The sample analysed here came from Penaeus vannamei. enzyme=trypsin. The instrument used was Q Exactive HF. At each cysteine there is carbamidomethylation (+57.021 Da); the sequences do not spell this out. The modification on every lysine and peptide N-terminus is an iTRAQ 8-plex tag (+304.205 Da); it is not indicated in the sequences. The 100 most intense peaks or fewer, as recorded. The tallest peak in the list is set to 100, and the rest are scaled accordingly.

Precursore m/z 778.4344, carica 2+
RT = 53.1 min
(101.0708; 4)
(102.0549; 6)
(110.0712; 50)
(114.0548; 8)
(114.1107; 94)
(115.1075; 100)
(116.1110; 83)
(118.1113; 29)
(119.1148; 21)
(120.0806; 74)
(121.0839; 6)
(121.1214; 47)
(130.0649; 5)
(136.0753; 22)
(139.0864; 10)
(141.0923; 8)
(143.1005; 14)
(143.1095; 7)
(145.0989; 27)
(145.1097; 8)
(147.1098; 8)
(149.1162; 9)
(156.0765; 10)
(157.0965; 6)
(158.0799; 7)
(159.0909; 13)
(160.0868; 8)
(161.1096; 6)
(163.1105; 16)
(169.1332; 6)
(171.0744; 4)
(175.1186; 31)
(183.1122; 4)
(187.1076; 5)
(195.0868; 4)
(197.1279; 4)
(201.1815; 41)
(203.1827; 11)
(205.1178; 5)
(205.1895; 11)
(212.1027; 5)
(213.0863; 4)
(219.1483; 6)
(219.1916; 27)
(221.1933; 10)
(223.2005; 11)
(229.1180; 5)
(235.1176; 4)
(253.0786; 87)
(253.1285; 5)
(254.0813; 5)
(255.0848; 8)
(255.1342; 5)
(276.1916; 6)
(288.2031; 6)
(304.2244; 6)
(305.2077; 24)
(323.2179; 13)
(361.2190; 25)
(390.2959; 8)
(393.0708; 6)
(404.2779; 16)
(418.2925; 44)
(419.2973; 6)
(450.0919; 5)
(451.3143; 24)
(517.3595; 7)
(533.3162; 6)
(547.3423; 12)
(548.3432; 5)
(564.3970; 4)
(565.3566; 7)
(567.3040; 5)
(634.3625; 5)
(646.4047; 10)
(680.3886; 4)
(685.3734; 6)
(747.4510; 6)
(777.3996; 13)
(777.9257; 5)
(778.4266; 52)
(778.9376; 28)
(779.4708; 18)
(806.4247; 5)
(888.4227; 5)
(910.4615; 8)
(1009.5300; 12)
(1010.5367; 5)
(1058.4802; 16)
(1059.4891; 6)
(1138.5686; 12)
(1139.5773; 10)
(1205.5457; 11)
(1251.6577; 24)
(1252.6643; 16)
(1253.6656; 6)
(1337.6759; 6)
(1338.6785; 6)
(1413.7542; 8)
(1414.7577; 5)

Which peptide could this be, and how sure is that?
1) LEVSSLFDSVR (prob. 99%)

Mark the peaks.
* 115.11 = tag reporter
* 114.11 = tag reporter
* 116.11 = tag reporter
* 121.12 = tag reporter
* 418.29 = b1
* 175.12 = y1
* 118.11 = tag reporter
* 361.22 = y3
* 119.11 = tag reporter
* 547.34 = b2
* 1138.57 = y10
* 1009.53 = y9
* 646.40 = b3
* 1139.58 = y10 13C
* 910.46 = y8
* 390.30 = a1
* 419.30 = b1 13C
* 102.05 = immonium E
* 1010.54 = y9 13C
* 548.34 = b2 13C

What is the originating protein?
Serine proteinase inhibitor B3 (SERPINB3, A0A0N9MP48), residues 322 to 332 (not unique: other genes encoding it, 1).

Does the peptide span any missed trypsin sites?
No missed cleavages.